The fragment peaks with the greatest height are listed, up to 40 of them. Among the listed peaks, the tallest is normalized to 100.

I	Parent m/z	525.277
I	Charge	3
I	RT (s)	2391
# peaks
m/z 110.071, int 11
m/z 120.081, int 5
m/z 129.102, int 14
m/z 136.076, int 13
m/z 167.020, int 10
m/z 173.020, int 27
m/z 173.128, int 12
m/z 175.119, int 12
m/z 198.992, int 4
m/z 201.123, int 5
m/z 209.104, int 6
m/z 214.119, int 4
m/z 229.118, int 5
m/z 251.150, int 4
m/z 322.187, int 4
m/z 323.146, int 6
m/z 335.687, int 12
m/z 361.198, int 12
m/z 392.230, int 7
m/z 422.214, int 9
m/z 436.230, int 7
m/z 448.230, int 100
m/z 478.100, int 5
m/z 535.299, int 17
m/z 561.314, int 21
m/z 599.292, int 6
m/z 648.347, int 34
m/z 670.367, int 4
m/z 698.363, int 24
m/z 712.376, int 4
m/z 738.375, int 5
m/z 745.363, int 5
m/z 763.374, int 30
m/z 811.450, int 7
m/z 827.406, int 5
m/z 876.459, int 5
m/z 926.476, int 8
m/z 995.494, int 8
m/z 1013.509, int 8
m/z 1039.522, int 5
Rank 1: VNAHLYLDSISWR
Posterior probability: 99%
Molecular formula: C72H108N20O20
Calculated monoisotopic mass: 1572.8049 Da
Intensity explained: 79%
Source protein: Uncharacterized protein LOC113469268 (LOC113469268, A0A3Q0J7F0)
Position in protein: 452-464
Taxon: Diaphorina citri
Order not fixed by the main ion series: V1-N2, A3-H4
Annotation:
mz,ion
110.07,immonium H
136.08,immonium Y
173.13,int(SI-CO)
175.12,y1
201.12,int(SI)
209.10,int(AH)
214.12,b2
229.12,int(LD)
251.15,int(HL)
322.19,int(AHL)
323.15,int(NAH)
361.20,y2
422.21,b4
436.23,int(NAHL)
448.23,y3
535.30,b5
561.31,y4
648.35,y5
670.37,a6
698.36,b6
745.36,y6-H2O
763.37,y6
811.45,b7
876.46,y7
926.48,b8
995.49,b9-H2O
1013.51,b9
1039.52,y8

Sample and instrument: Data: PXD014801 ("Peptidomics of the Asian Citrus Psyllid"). In terms of species, the sample is from Diaphorina citri. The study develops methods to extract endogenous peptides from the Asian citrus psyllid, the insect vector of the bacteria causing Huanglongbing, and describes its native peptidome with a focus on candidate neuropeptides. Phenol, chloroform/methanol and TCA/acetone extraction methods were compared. Keep in mind that nobody digested this sample with a protease before measuring it. MS instrument: Orbitrap Fusion Lumos.